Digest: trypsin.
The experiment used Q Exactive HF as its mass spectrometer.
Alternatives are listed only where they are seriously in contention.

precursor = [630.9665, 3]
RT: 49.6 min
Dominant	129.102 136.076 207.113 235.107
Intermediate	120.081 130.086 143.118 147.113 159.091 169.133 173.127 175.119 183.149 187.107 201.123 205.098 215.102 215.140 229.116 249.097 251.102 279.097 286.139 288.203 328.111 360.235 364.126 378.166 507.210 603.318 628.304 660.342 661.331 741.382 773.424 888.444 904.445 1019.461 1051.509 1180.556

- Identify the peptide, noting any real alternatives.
  YAVYDVEYDLGGGEGKR, probability 99%

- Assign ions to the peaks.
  [(136.08, "immonium Y"), (175.12, "y1"), (187.11, "int. DV-CO"), (201.12, "int. VE-CO"), (207.11, "a2"), (215.10, "int. DV"), (229.12, "int. VE"), (235.11, "b2"), (251.10, "int. YD-CO"), (279.10, "int. YD"), (286.14, "int. DLG"), (360.24, "y3"), (378.17, "int. VYD"), (507.21, "int. YDVE"), (603.32, "y6"), (660.34, "y7"), (773.42, "y8"), (888.44, "y9"), (1051.51, "y10"), (1180.56, "y11")]